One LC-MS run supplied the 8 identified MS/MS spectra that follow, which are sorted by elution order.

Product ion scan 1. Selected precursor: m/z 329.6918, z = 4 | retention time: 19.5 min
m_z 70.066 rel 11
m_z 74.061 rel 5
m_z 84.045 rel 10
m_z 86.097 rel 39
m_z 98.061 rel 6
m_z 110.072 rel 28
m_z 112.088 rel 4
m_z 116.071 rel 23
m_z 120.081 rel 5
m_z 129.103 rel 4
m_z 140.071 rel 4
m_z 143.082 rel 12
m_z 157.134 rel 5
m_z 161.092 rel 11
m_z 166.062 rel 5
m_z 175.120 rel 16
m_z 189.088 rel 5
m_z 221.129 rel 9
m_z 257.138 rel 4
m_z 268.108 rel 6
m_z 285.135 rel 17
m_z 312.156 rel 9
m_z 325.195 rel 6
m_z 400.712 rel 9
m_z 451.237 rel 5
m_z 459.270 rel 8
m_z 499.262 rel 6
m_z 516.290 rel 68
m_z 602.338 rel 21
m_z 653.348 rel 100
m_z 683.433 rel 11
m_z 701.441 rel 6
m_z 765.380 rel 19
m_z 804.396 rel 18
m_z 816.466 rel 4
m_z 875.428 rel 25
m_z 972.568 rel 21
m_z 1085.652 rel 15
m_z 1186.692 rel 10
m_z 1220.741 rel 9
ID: ETIRDEKIRR
Confidence in the match: confident
Chemical formula: C54H98N20O18
Calculated monoisotopic mass: 1314.7368 Da
Mass error: +1.0 ppm
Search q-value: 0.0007
Fragment ions: 74.061: immonium T; 84.045: immonium E-H2O; 86.097: immonium L/I; 112.088: immonium R-NH3; 175.120: y1; 683.433: y5-H2O; 701.441: y5; 816.466: y6; 972.568: y7; 1085.652: y8; 1186.692: y9

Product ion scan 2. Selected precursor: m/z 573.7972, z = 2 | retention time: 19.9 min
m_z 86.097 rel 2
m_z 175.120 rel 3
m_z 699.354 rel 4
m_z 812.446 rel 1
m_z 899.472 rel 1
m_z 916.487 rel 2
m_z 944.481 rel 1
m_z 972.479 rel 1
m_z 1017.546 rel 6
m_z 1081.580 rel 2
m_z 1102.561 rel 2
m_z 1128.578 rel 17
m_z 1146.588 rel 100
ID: ETSLGQARER
Confidence in the match: fairly confident
Chemical formula: C45H79N17O18
Calculated monoisotopic mass: 1145.5789 Da
Mass error: +0.8 ppm
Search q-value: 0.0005
Fragment ions: 86.097: immonium L/I; 175.120: y1; 699.354: y6-NH3; 812.446: y7-NH3; 899.472: y8-NH3; 916.487: y8; 944.481: a9; 972.479: b9; 1017.546: y9; 1146.588: precursor

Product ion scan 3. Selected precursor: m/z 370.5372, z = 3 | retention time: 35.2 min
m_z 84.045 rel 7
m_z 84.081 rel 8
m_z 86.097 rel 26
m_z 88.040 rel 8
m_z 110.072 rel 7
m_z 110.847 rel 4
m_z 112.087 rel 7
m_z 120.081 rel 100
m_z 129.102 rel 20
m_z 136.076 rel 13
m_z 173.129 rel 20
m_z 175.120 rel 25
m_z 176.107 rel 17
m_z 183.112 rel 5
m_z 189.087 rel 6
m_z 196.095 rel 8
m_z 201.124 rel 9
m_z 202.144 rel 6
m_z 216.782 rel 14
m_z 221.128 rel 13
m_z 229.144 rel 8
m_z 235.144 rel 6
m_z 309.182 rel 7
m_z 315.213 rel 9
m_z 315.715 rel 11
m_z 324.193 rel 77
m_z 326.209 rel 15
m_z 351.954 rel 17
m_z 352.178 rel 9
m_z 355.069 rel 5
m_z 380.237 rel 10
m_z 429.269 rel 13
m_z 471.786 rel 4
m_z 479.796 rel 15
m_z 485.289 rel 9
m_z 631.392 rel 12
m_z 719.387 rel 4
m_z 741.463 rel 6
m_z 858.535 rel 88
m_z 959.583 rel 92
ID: DTYVTKNLR
Confidence in the match: fairly confident
Chemical formula: C48H80N14O16
Calculated monoisotopic mass: 1108.5877 Da
Mass error: +1.9 ppm
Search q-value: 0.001
Fragment ions: 84.081: immonium K-NH3; 86.097: immonium L/I; 88.040: a1; 112.087: immonium R-NH3; 136.076: immonium Y; 175.120: y1; 189.087: a2; 631.392: y5

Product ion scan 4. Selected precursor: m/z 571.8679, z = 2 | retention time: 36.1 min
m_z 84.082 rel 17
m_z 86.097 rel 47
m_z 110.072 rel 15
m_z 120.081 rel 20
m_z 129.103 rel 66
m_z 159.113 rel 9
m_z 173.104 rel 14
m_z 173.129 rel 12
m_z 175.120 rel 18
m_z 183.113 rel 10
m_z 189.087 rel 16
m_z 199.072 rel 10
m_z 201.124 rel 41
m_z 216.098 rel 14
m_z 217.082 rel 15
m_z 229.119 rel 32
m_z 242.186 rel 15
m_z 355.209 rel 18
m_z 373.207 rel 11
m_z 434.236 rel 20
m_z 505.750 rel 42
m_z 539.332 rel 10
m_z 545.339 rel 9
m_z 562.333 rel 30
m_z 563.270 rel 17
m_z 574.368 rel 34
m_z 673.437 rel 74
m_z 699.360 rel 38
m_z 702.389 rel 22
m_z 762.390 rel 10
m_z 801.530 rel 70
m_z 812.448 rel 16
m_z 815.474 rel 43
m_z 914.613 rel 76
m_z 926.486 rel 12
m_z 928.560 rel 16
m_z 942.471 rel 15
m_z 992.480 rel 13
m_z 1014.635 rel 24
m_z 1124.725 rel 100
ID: EVLKVIRTGK
Confidence in the match: fairly confident
Chemical formula: C51H95N15O14
Calculated monoisotopic mass: 1141.7183 Da
Mass error: +2.6 ppm
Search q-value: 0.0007
Fragment ions: 84.082: immonium K-NH3; 86.097: immonium L/I; 129.103: y1-H2O; 201.124: a2; 229.119: b2; 574.368: y5; 673.437: y6; 801.530: y7; 914.613: y8

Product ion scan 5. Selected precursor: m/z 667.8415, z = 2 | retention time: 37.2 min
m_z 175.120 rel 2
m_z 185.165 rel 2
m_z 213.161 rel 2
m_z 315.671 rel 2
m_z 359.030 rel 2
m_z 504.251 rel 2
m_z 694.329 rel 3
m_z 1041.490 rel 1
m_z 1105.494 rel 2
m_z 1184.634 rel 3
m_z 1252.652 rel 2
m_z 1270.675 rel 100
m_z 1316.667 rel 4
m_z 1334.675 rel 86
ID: IVAELDREM(ox)SR
Confidence in the match: fairly confident
Chemical formula: C54H95N17O20S
Calculated monoisotopic mass: 1333.6660 Da
Mass error: +1.8 ppm
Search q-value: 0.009
Fragment ions: 175.120: y1; 185.165: a2; 213.161: b2; 694.329: y5; 1105.494: y9-NH3; 1334.675: precursor

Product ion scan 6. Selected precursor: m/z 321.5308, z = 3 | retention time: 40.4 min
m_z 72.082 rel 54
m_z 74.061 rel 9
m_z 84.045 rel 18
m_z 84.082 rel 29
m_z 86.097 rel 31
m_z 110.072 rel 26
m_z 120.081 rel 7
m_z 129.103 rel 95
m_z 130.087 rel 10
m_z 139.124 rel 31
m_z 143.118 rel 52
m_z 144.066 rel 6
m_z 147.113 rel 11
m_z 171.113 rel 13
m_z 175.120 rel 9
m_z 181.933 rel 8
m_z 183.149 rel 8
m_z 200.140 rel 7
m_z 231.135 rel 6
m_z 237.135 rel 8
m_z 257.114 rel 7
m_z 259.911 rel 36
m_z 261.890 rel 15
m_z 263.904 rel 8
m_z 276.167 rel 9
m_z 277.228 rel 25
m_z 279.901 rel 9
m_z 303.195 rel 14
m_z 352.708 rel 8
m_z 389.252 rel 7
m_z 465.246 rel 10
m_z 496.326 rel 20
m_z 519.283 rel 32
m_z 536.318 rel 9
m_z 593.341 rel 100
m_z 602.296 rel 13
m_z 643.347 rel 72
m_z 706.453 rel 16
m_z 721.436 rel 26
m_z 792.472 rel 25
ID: AVAKGFLTR
Confidence in the match: confident
Chemical formula: C44H75N13O11
Calculated monoisotopic mass: 961.5709 Da
Mass error: -0.3 ppm
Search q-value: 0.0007
Fragment ions: 72.082: immonium V; 74.061: immonium T; 84.082: immonium K-NH3; 86.097: immonium L/I; 120.081: immonium F; 143.118: a2; 171.113: b2; 175.120: y1; 200.140: int AK; 276.167: y2; 352.708: y6-NH3++; 389.252: y3; 536.318: y4; 593.341: y5; 721.436: y6; 792.472: y7

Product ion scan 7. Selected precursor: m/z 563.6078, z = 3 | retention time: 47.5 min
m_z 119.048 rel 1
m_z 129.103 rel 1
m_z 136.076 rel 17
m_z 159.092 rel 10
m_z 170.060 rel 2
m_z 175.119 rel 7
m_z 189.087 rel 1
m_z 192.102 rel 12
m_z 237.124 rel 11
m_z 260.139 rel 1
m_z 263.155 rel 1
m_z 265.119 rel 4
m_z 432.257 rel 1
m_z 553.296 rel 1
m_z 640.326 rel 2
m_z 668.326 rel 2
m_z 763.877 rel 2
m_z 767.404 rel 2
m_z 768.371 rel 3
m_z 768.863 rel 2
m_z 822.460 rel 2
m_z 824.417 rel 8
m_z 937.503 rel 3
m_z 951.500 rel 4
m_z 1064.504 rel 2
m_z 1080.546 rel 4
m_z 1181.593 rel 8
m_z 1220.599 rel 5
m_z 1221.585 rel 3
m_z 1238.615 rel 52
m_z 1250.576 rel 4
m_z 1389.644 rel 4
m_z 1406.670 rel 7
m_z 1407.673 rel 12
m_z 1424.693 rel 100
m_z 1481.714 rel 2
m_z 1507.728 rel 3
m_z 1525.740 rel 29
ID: YTWGTEEFERSKR
Confidence in the match: confident
Chemical formula: C75H109N21O24
Calculated monoisotopic mass: 1687.7954 Da
Mass error: +3.6 ppm
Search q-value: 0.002
Fragment ions: 136.076: immonium Y; 159.092: immonium W; 175.119: y1; 237.124: a2; 265.119: b2; 822.460: y6; 951.500: y7; 1080.546: y8; 1181.593: y9; 1220.599: y10-H2O; 1221.585: y10-NH3; 1238.615: y10; 1407.673: y11-NH3; 1424.693: y11; 1507.728: y12-H2O; 1525.740: y12

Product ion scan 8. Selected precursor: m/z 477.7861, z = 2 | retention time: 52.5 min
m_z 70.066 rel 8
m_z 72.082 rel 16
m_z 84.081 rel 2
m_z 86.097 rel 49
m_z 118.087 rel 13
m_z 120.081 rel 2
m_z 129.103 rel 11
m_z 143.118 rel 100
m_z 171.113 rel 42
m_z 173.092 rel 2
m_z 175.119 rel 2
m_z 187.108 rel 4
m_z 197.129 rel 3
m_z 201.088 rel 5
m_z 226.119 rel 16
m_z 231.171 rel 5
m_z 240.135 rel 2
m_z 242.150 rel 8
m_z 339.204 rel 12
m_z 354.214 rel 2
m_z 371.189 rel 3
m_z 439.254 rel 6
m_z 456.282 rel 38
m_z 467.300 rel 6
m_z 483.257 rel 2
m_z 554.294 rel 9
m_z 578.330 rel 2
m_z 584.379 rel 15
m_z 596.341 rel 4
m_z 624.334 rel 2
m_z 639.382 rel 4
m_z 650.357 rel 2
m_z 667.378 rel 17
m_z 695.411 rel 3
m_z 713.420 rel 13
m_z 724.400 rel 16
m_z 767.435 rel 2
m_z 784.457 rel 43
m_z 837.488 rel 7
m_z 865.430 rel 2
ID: GLAEKPQLV
Confidence in the match: confident
Chemical formula: C43H75N11O13
Calculated monoisotopic mass: 953.5546 Da
Mass error: +3.2 ppm
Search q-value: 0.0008
Fragment ions: 70.066: immonium P; 72.082: immonium V; 84.081: immonium K-NH3; 86.097: immonium L/I; 118.087: y1; 143.118: a2; 171.113: b2; 173.092: int AE-CO; 201.088: int AE; 226.119: int PQ; 231.171: y2; 242.150: b3; 339.204: int PQL; 354.214: int KPQ; 371.189: b4; 439.254: y4-NH3; 456.282: y4; 467.300: int KPQL; 483.257: int EKPQ; 578.330: b6-H2O; 584.379: y5; 596.341: b6; 695.411: y6-H2O; 713.420: y6; 724.400: b7; 767.435: y7-NH3; 784.457: y7; 837.488: b8

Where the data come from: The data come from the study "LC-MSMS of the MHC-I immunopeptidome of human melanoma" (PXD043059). The sample is from Homo sapiens. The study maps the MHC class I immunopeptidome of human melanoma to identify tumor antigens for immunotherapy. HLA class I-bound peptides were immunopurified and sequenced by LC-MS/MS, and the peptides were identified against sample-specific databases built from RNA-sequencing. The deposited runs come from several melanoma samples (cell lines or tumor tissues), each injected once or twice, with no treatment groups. Conditions of this sample: extract: MHC class I immunoprecipitated peptides. Protease treatment was omitted before the peptides were measured. Spectra from orbitrap.